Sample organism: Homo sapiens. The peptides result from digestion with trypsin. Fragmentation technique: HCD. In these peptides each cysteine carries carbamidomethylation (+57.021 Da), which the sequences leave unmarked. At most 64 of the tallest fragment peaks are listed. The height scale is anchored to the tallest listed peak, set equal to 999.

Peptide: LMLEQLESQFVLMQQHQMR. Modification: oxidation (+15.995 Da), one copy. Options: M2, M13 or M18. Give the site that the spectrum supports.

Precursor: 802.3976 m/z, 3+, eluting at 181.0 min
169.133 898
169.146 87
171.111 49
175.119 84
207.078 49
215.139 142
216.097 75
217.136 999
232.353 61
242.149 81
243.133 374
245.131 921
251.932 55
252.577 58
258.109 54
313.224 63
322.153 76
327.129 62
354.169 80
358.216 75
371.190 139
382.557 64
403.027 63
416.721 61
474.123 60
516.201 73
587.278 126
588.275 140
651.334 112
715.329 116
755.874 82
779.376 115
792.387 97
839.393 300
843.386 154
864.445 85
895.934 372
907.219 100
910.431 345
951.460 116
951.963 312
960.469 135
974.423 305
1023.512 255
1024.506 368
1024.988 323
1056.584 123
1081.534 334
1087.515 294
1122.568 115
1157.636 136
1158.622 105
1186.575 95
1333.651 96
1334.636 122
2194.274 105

Looking at y4 at 587.278, y5 at 715.329 and y6 at 843.386, the match is with M18, not with M13. There is a fit between b2 at 245.131, y14^2 at 895.934 and y7 at 974.423 and M18, and none between b2 at 245.131, y14^2 at 895.934 and y7 at 974.423 and M2. Result: site M18, LMLEQLESQFVLMQQHQM[Oxidation]R.

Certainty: 99%
Ion assignments:
175.119,y1
215.139,int(LE-CO)
216.097,int(SQ)
217.136,a2
242.149,int(QL)
243.133,int(LE)
245.131,b2
258.109,int(EQ)
322.153,y2
358.216,b3
371.190,int(LEQ)
587.278,y4
651.334,y5-CH4SO
715.329,y5
839.393,y13^2
843.386,y6
895.934,y14^2
910.431,y7-CH4SO
951.460,y15-NH3^2
974.423,y7
1023.512,y8-CH4SO
1087.515,y8
1186.575,y9
1333.651,y10